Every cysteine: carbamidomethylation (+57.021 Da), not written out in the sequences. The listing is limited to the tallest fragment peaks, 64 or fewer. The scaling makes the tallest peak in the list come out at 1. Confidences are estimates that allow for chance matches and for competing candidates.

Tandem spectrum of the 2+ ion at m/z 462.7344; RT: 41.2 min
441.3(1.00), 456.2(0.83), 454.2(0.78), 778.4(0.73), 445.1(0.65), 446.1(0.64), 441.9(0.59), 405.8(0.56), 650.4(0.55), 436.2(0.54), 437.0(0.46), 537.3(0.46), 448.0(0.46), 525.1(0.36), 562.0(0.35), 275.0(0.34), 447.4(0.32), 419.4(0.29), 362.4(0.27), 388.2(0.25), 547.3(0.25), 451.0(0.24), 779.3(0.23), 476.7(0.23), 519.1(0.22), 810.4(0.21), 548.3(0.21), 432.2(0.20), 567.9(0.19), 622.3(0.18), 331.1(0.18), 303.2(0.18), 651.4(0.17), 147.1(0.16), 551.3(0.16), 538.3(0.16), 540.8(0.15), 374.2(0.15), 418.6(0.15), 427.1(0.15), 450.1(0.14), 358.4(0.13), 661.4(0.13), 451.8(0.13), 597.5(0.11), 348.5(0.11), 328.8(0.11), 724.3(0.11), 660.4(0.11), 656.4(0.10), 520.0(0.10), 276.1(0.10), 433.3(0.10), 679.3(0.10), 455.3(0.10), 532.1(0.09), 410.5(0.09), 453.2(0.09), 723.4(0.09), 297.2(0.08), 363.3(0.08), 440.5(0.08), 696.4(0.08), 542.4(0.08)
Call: [Carbamyl]-ACLYAGVK [0.90]
Mods: carbamylation on the N-terminus
Calculated monoisotopic mass: 923.4535 Da
Error: +0.8 ppm
Share of listed intensity explained: 28%
Bonds covered: 7 of 7
Observed mass: 923.454 Da
Order not fixed by the main ion series: none
Explained peaks: 147.1 y1, 275.0 b2, 303.2 y3, 374.2 y4, 388.2 b3, 405.8 y7^2+, 537.3 y5, 538.3 y5 M+1, 551.3 b4, 622.3 b5, 650.4 y6, 651.4 y6 M+1, 679.3 b6, 778.4 b7, 779.3 b7 M+1, 810.4 y7

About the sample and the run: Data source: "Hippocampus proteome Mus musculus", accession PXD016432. The sample material stems from Mus musculus. Enzyme: trypsin. The peptide ions were fragmented by CID; the mass spectrometer was Orbitrap Fusion ETD. Low-resolution MS/MS; allow 0.5 m/z on fragment masses.